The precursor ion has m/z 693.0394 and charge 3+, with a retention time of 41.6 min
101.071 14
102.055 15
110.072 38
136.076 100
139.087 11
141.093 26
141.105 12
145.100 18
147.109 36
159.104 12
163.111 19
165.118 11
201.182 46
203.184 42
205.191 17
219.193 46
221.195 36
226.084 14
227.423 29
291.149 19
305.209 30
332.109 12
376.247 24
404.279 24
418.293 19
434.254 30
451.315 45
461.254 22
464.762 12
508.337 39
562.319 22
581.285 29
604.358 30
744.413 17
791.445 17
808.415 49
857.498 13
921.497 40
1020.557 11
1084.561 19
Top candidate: (+304.21)-EM(+15.99)LNLYIENEGK(+304.21) 0.99
Monoisotopic mass: 2076.1023 Da
Error: -2.8 ppm
Matched intensity: 41%
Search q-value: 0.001
Neutral mass: 2076.096 Da
Order not fixed by the main ion series: L3-N4, I7-E10
Fragment assignments: 451.315 [y1] | 508.337 [y2] | 434.254 [b1] | 581.285 [b2] | 808.415 [b4] | 921.497 [b5] | 1084.561 [b6] | 744.413 [b4-CH4SO] | 857.498 [b5-CH4SO] | 1020.557 [b6-CH4SO] | 102.055 [immonium E] | 136.076 [immonium Y] | 305.209 [whole tag]

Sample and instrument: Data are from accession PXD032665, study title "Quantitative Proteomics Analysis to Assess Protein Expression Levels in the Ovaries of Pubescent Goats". The material is from Capra hircus. Sample details: strain: Anhui white goat; material: ovary; itraq mix: prepubertal and pubertal ovaries. For digestion, trypsin was used. Recorded on Q Exactive HF.